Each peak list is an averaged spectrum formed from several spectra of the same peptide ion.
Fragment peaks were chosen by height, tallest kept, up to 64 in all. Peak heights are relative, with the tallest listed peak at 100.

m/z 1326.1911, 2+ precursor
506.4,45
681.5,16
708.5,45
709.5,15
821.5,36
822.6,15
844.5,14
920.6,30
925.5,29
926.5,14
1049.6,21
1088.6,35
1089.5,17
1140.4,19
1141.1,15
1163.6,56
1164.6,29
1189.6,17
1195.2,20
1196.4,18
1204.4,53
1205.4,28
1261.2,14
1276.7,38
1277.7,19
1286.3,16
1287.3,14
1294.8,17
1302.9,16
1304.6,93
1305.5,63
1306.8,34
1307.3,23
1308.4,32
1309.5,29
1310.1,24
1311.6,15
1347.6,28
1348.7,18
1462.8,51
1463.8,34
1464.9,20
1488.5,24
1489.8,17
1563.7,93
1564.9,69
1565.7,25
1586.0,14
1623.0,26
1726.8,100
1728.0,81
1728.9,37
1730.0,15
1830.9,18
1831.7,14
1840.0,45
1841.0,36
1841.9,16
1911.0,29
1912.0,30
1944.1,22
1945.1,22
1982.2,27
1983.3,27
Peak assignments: y4 506.4 | y6 +SD 708.5 | y7 +I 821.5 | y9 +EV 1049.6 | y10 +N 1163.6 | y11 +L 1276.7 | y12 +A 1347.6 | y13 +D 1462.8 | y14 +T 1563.7 | y15 +Y 1726.8 | y16 +L 1840.0 | y17 +A 1911.0 | y21^2+ 1140.4 | y22^2+ +K 1204.4 | b9 925.5 | b10 +Y 1088.6 | b11 +T 1189.6 | b12 +D 1304.6 | b17 1830.9 | b18 +I 1944.1 | y8 or y16^2+ 920.6 | y6 isotope 709.5 | y7 isotope 822.6 | b9 isotope 926.5 | b10 isotope 1089.5 | y10 isotope 1164.6 | y11 isotope 1277.7 | b12 isotope 1305.5 | y12 isotope 1348.7 | y13 isotope 1463.8 | y15 isotope 1728.0 | y16 isotope 1841.0 | y17 isotope 1912.0 | b18 isotope 1945.1
First choice: MLKPAEAALYTDALNEVISDFIAR
Est. probability: 0.99
Could also be: none close
PTMs: none
Formula: C119H191N29O37S
Calculated monoisotopic mass: 2650.3676 Da
Intensity explained: 66%

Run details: The sample was taken from Rattus norvegicus. Spectra were acquired by CID fragmentation. MS2 resolution: low (0.5 m/z tolerance).